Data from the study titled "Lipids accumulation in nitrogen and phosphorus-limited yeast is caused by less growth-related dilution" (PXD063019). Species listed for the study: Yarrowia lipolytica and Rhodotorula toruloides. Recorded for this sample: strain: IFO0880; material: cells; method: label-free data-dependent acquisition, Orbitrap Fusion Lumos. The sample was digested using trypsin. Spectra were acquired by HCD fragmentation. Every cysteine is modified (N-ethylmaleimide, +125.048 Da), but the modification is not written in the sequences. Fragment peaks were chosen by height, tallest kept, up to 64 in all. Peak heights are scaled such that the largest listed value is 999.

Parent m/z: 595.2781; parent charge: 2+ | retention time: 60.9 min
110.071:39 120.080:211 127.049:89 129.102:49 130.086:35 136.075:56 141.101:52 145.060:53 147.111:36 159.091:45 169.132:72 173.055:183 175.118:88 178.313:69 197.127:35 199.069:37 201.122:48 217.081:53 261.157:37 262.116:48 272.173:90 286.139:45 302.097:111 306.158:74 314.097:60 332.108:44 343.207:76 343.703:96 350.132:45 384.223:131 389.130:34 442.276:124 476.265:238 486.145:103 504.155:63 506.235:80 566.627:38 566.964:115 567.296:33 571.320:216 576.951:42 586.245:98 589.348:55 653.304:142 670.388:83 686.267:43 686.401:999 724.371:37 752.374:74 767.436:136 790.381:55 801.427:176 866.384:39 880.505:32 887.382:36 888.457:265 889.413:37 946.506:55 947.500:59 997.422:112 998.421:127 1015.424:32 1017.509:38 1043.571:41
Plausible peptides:
1. GDESDPLGLMR, probability 99%
Modifications: none
Error: -2.4 ppm
Cleavages seen: 8 of 10
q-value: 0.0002
Order taken from the database: G1-D2, G8-L9
Annotated peaks:
- 145.06: a2
- 173.06: b2
- 175.12: y1
- 199.07: internal-ES-H2O
- 217.08: internal-ES
- 302.10: b3
- 306.16: y2
- 314.10: internal-DES-H2O
- 332.11: internal-DES
- 343.70: y6++
- 389.13: b4
- 476.27: y4
- 486.15: b5-H2O
- 504.16: b5
- 589.35: y5
- 686.40: y6
- 801.43: y7
- 866.38: b9-H2O
- 888.46: y8
- 997.42: b10-H2O
- 998.42: b10-H2O iso1
- 1015.42: b10
- 1017.51: y9